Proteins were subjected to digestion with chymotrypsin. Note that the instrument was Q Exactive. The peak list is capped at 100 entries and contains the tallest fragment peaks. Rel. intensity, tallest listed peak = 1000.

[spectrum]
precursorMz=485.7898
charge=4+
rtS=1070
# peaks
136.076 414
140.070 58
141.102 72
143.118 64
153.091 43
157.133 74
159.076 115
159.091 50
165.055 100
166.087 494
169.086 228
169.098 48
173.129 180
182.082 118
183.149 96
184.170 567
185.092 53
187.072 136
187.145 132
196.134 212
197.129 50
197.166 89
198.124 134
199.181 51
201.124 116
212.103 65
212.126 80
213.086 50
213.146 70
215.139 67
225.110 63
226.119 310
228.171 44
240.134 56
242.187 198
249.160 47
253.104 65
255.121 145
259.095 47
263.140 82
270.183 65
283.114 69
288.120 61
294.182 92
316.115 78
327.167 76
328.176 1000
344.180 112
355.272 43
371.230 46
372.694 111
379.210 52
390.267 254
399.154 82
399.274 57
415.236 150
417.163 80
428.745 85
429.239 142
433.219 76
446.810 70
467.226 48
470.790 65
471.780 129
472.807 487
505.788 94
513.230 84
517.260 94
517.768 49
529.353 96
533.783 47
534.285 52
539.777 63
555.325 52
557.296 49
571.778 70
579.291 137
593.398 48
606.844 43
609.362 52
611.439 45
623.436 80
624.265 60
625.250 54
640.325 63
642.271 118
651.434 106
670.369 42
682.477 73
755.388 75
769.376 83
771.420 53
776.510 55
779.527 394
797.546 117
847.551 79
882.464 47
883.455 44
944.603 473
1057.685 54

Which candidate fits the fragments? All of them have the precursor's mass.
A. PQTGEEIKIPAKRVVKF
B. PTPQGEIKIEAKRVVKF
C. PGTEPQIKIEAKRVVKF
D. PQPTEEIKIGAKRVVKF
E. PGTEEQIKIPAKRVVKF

Answer: A

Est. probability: 99%
Ions assigned:
166.087: y1 +F
294.182: y2 +K
197.129: y3²⁺ +V
776.510: y6 +KRV
847.551: y7 +A
944.603: y8 +P
472.807: y8²⁺
1057.685: y9 +I
529.353: y9²⁺
593.398: y10²⁺ +K
226.119: b2 +PQ
327.167: b3 +T
513.230: b5 +GE
642.271: b6 +E
883.455: b8 +IK
624.265: b6-H2O
625.250: b6-NH3
433.219: b8-H2O²⁺
198.124: a2
288.120: int(TGE)
316.115: int(GEE)
355.272: int(IKI)
371.230: int(EIK)
417.163: int(TGEE)
651.434: int(PAKRVV)